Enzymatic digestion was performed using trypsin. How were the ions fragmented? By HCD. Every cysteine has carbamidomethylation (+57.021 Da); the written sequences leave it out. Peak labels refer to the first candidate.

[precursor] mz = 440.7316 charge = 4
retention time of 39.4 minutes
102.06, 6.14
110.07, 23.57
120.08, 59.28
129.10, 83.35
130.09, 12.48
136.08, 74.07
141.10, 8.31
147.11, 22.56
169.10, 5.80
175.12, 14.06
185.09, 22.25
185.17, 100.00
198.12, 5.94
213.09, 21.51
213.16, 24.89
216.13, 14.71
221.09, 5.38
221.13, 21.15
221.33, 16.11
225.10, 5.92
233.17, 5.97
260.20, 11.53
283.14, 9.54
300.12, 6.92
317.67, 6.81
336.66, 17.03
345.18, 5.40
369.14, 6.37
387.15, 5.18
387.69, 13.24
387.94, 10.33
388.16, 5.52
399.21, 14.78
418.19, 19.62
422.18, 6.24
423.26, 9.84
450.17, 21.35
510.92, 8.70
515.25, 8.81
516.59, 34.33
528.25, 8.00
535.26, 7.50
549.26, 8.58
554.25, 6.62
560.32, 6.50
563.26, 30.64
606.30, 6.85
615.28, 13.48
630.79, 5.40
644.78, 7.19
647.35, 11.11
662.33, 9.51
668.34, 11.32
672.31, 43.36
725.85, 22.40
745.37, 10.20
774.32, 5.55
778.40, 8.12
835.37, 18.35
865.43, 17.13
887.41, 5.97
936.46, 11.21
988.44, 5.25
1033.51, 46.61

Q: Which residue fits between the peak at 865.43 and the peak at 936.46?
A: Observed 71.03, residue mass 71.04, matched to alanine (A).

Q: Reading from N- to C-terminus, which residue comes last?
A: Lysine, K.

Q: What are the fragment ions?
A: 185.17: a2, 129.10: y1-H2O, 136.08: imm(Y), 1033.51: y9, 516.59: y14³⁺, 213.16: b2, 110.07: imm(H), 147.11: y1, 725.85: y13²⁺, 185.09: internal PD-CO, 213.09: internal PD, 865.43: y7, 216.13: internal SK, 387.69: y14⁴⁺, 130.09: y1-NH3, 260.20: y2, 668.34: y12²⁺, 936.46: y8, 647.35: y5, 387.94: y14⁴⁺ 13C, 423.26: y3, 515.25: internal PDSSK, 141.10: internal PA-CO, 778.40: y6, 300.12: internal PDS, 560.32: y4, 198.12: internal SK-H2O, 225.10: internal SH, 169.10: internal PA, 388.16: internal SHY, 345.18: y9³⁺, 387.15: internal PDSS

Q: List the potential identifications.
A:
1) IVPDSSKPASMSHYLK (prob. 99%)